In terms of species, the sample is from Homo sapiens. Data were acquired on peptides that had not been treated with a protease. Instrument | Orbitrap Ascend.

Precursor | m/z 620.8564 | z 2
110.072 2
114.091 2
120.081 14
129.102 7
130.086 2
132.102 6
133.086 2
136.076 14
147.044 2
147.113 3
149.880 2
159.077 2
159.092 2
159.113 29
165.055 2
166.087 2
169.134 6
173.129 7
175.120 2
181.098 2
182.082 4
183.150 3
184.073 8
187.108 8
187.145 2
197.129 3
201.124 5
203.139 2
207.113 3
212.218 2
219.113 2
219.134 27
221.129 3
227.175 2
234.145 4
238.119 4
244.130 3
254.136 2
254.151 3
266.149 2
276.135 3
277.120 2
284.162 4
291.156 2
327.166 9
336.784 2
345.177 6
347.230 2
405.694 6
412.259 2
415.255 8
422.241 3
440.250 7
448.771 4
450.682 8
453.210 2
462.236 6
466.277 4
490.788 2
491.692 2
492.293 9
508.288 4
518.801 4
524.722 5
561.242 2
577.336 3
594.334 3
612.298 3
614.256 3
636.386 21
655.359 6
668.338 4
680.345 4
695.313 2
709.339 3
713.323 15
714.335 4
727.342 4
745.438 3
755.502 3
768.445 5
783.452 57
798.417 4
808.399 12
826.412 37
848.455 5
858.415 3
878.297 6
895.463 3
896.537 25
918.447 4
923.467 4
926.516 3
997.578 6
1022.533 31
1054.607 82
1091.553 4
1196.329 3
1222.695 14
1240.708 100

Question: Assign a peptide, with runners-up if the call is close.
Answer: SVGTIFGIYRK
Est. probability: 99%

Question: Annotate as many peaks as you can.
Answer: 120.081 Imm-F, 129.102 y(1)-H2O, 130.086 y(1)-NH3, 136.076 Imm-Y, 147.113 y(1), 159.113 a(2), 187.108 b(2), 244.130 b(3), 327.166 b(4)-H2O, 345.177 b(4), 440.250 b(5)-H2O, 448.771 y(7)++, 466.277 y(3), 518.801 y(9)-H2O++, 577.336 y(10)++, 636.386 y(5), 783.452 y(6), 896.537 y(7), 997.578 y(8), 1054.607 y(9), 1240.708 p
Looks chimeric with: IPYHSEVPVSL/2 at m/z 620.83, with 132.102 y(1), 219.134 y(2), 415.255 y(4), 727.342 b(6), 826.412 b(7), 923.467 b(8), 1022.533 b(9)